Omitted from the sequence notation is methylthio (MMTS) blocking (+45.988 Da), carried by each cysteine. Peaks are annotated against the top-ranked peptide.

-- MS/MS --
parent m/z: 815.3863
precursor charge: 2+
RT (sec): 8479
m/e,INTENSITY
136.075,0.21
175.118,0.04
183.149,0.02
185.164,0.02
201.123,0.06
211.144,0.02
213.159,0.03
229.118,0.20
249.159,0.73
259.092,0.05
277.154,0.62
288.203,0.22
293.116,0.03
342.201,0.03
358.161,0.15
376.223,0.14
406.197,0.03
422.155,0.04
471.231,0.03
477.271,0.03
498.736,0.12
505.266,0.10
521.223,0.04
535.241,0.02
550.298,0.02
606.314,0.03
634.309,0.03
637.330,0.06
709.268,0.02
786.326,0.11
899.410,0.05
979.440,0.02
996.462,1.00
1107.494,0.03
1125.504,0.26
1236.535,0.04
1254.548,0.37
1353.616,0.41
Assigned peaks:
- y1, 175.12
- y2, 288.20
- y4, 550.30
- y5, 637.33
- y6, 786.33
- y7, 899.41
- y8, 996.46
- y8^2, 498.74
- y9, 1125.50
- y10, 1254.55
- y11, 1353.62
- b2, 277.15
- b3, 376.22
- b4, 505.27
- b5, 634.31
- y8-NH3, 979.44
- y9-H2O, 1107.49
- y10-H2O, 1236.54
- a2, 249.16
- a4, 477.27
- a5, 606.31
- int(PL-CO), 183.15
- int(IV-CO), 185.16
- int(VE-CO), 201.12
- int(PL), 211.14
- int(IV), 213.16
- int(VE), 229.12
- int(EE), 259.09
- int(IVE), 342.20
- int(VEE), 358.16
- int(PLCSFD), 709.27
- Y immonium, 136.08
Putative peptide: YIVEEPLCSFDLR, probability 0.99
Elemental formula: C73H112N16O22S2 | Calculated mass: 1628.7579 Da | Backbone bonds with an ion: 10 of 12 | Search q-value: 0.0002 | Organism: Heligmosomoides polygyrus

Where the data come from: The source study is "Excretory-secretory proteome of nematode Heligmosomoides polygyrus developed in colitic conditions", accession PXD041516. The sample was obtained from Heligmosomoides polygyrus bakeri. Sample conditions: material: excretory-secretory products; time: L4 stage (6 days post infection). Digestion was done with trypsin. Instrument: LTQ Orbitrap Elite.